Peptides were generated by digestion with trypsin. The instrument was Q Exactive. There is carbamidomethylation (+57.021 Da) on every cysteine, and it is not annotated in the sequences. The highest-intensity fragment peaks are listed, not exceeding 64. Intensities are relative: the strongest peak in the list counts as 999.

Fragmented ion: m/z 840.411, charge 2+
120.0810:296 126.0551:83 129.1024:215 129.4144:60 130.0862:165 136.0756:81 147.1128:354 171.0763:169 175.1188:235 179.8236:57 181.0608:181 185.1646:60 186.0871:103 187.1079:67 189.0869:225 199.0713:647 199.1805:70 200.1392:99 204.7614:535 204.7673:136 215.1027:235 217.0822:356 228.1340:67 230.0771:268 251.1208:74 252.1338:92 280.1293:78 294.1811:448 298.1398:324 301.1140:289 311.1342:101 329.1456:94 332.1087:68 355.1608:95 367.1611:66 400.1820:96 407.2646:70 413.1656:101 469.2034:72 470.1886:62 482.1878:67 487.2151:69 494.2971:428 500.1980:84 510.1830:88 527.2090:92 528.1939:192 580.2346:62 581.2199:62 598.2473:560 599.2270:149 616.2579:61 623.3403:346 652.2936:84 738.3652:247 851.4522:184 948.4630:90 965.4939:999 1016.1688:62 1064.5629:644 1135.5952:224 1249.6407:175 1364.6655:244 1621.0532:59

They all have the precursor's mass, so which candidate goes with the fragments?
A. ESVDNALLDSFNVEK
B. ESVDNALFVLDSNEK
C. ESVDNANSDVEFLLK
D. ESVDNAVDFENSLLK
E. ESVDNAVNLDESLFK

ESVDNAVNLDESLFK, candidate E. The counts of b and y ions that match are 7 for A, 7 for B, 7 for C, 8 for D and 14 for E.

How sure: 99%
Peak annotations: 147.1128 y1, 294.1811 y2, 407.2646 y3, 494.2971 y4, 623.3403 y5, 738.3652 y6, 851.4522 y7, 965.4939 y8, 1064.5629 y9, 1135.5952 y10, 1249.6407 y11, 1364.6655 y12, 217.0822 b2, 616.2579 b6, 129.1024 y1-H2O, 130.0862 y1-NH3, 948.4630 y8-NH3, 199.0713 b2-H2O, 298.1398 b3-H2O, 413.1656 b4-H2O, 527.2090 b5-H2O, 528.1939 b5-NH3, 598.2473 b6-H2O, 599.2270 b6-NH3, 189.0869 a2, 186.0871 int NA, 187.1079 int SV, 200.1392 int NL-CO, 215.1027 int VD, 228.1340 int NL, 230.0771 int DN, 301.1140 int DNA, 329.1456 int VDN, 332.1087 int DES, 400.1820 int VDNA, 120.0810 Imm-F